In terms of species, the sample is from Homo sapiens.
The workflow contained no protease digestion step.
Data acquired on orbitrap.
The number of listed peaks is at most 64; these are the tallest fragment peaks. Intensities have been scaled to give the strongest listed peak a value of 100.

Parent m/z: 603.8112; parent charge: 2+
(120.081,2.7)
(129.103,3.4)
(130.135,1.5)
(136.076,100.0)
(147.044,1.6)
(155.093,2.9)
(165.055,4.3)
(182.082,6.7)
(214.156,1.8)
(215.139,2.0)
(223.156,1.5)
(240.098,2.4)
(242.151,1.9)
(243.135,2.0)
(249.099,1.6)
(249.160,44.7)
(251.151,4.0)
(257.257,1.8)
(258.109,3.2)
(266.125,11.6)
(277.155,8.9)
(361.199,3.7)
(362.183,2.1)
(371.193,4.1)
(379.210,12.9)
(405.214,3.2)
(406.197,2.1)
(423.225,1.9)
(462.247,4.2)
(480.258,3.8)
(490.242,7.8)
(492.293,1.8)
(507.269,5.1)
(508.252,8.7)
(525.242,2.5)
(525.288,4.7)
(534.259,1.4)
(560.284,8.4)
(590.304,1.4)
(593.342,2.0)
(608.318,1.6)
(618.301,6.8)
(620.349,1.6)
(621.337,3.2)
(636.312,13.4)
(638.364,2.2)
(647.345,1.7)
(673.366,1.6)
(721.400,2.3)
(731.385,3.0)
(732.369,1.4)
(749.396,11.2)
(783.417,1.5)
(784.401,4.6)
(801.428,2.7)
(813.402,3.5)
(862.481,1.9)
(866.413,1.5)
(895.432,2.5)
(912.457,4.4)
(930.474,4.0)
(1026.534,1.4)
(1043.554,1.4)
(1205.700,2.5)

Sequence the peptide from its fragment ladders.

Precursor at m/z 603.8112 and 2+, hence neutral mass 1205.608 Da.

From the C-terminus, the y series, with water plus one proton (19.018) as its origin:
y1 182.082: +163.064 = Y
y3 423.225: +241.143 = maybe L/I + Q; order not shown
y4 560.284: +137.059 = H
y5 673.366: +113.082 = L/I
y6 801.428: +128.062 = Q
y7 930.474: +129.046 = E
y8 1043.554: +113.080 = L/I
The last y ion falls 163.06 short of MH+, which corresponds to Y

b-ion ladder, read starting at the N-terminus, from a single proton (1.007):
b2 277.155: +276.148 = maybe L/I + Y; order not shown
b3 406.197: +129.042 = E
b4 534.259: +128.062 = Q
b5 647.345: +113.086 = L/I
b6 784.401: +137.056 = H
b7 912.457: +128.056 = Q
Delta mass, final b ion to full peptide (MH+ minus water): 276.15 = maybe L/I + Y; order not shown

From b 912.457, y 182.082 and the neutral mass: 113.08 = L/I

Assigned peptide YLEQLHQLY, theoretical mass 1205.608 Da. These steps cannot tell L from I.

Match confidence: very strong
Fragment matches: imm Y (136.076), y1 (182.082), QL-28 internal (214.156), LE-28 internal (215.139), LH-28 internal (223.156), EQ-18 internal (240.098), QL internal (242.151), LE internal (243.135), a2 (249.160), LH internal (251.151), EQ internal (258.109), HQ internal (266.125), b2 (277.155), LEQ internal (371.193), QLH internal (379.210), y3-18 (405.214), b3 (406.197), y3 (423.225), LHQL internal (492.293), QLHQ internal (507.269), EQLH internal (508.252), b4 (534.259), y4 (560.284), b5 (647.345), y5 (673.366), b6 (784.401), y6 (801.428), b7-17 (895.432), b7 (912.457), y7 (930.474), y8-17 (1026.534), y8 (1043.554)